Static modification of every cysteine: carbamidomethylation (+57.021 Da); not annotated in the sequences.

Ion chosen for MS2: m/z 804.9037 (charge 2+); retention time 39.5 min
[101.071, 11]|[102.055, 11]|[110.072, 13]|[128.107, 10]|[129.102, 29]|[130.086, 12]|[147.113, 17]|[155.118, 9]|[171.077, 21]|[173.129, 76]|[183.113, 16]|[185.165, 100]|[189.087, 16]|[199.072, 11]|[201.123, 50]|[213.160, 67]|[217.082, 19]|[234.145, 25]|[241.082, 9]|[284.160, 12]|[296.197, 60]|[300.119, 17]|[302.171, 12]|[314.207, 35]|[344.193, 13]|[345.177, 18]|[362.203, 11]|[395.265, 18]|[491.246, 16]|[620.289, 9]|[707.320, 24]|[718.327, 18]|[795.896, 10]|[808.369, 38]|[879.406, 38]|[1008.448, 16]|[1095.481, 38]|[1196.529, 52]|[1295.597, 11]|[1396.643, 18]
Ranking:
#1 LVTVTSEATSEEQSK - near certain, 99%
Modifications: none; Molecular formula: C66H113N17O29; Monoisotopic mass: 1607.7890 Da; Intensity explained: 92%; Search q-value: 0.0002; From protein: BMA-TLN-1, isoform a (bma-tln-1, A0A0J9Y905); Precursor neutral mass: 1607.793 Da; Order taken from the database: L1-V2
Peak identities: 101.071 is imm(Q), 102.055 is imm(E), 129.102 is y1-H2O, 130.086 is y1-NH3, 147.113 is y1, 171.077 is int TS-H2O, 173.129 is int VT-CO, 183.113 is int VT-H2O, 185.165 is a2, 189.087 is int TS, 199.072 is int SE-H2O, 201.123 is int VT, 213.160 is b2, 217.082 is int SE, 234.145 is y2, 284.160 is int TVT-H2O, 296.197 is b3-H2O, 302.171 is int TVT, 314.207 is b3, 344.193 is y3-H2O, 345.177 is y3-NH3, 362.203 is y3, 395.265 is b4-H2O, 491.246 is y4, 620.289 is y5, 707.320 is y6, 795.896 is p-H2O 2+, 808.369 is y7, 879.406 is y8, 1008.448 is y9, 1095.481 is y10, 1196.529 is y11, 1295.597 is y12, 1396.643 is y13

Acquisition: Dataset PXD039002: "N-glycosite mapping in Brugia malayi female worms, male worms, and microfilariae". The sample analysed here came from Brugia malayi. Sample details: material: microfilariae; time: microfilariae; treatment: PNGase F deglycosylation in 18O water; extract: total tryptic peptides (no enrichment). The proteins were cleaved with trypsin. Tandem mass spectra were obtained on Q Exactive by means of HCD fragmentation.